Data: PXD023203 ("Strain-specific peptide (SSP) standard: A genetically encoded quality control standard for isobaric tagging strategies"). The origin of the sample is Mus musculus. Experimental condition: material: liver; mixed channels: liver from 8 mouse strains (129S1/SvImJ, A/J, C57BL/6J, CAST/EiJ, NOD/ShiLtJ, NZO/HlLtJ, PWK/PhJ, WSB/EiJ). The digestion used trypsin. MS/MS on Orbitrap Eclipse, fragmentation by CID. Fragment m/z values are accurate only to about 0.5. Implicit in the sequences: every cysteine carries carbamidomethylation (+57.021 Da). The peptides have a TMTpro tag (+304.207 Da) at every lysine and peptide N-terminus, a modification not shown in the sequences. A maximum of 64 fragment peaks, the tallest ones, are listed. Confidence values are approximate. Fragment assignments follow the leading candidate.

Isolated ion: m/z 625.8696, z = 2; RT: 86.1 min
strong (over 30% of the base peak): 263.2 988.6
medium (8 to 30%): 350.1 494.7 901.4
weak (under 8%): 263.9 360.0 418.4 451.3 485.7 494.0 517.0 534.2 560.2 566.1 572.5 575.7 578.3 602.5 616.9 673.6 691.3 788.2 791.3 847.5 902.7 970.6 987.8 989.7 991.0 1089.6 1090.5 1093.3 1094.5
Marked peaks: 263.2 = y2, 350.1 = y3, 578.3 = y5, 691.3 = y6, 673.6 = b4, 901.4 = b6, 988.6 = b7, 970.6 = b7-H2O, 616.9 = parent-H2O++, 989.7 = b7 isotope
Possible sequences:
* VGVIDLSPF (prob. 99%)
PTMs: only the fixed ones | Elemental formula: C53[13C]7H96N10[15N]2O16 | Monoisotopic mass: 1249.7243 Da | Mass error: +0.3 ppm | Explained intensity: 80% | From protein: Dimethylglycine dehydrogenase, mitochondrial (Dmgdh, Q9DBT9) | Location: 522-530 | Taxon: Mus musculus | Residues the ladder does not order: V1-V3, D5-L6, P8-F9